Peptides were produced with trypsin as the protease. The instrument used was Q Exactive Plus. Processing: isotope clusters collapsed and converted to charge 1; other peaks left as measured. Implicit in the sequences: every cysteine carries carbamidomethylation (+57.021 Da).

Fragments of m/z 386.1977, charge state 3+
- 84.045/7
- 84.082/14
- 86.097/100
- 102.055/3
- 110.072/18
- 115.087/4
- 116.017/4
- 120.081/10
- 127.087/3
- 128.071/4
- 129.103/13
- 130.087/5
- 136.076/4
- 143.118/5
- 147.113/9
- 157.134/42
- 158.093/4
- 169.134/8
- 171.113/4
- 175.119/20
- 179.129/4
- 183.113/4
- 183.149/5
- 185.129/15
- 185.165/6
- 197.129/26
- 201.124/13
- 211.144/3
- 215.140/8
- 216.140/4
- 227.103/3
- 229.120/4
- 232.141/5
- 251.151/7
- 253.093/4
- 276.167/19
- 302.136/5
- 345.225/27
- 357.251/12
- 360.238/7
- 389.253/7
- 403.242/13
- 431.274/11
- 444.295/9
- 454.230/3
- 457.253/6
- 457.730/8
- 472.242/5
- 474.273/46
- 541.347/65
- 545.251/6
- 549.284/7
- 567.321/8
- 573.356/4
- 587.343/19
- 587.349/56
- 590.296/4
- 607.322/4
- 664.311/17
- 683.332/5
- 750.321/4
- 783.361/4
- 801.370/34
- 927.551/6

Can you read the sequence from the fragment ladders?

The neutral mass calculated from the precursor m/z 386.1977 and charge 3+ is 1155.571 Da.

y ions: C-terminus first, starting mass water plus a proton (19.018):
y1 175.119: +156.101 = R
y2 276.167: +101.048 = T
y3 389.253: +113.086 = L/I
y4 549.284: +160.031 = C(+57.02)
y5 664.311: +115.027 = D
y6 801.370: +137.059 = H
MH+ minus the last y ion: 355.21 = an open gap

Sequence with mass gaps: <355.21>HDCLTR. L is written for L/I.

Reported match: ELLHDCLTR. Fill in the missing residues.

ELL accounts for the 355.21 gap (calc. 355.211).
Its calculated mass is 1155.571 Da, and the precursor gives 1155.571.

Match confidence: high, 99%
Fragment assignments:
imm E-H2O: 84.045
imm L/I: 86.097
a1: 102.055
imm H: 110.072
y1-NH3: 158.093
y1: 175.119
a2: 215.140
y2: 276.167
y3: 389.253
y7²⁺: 457.730
y4: 549.284
b5-H2O: 590.296
y5: 664.311
b6-H2O: 750.321
y6-H2O: 783.361
y6: 801.370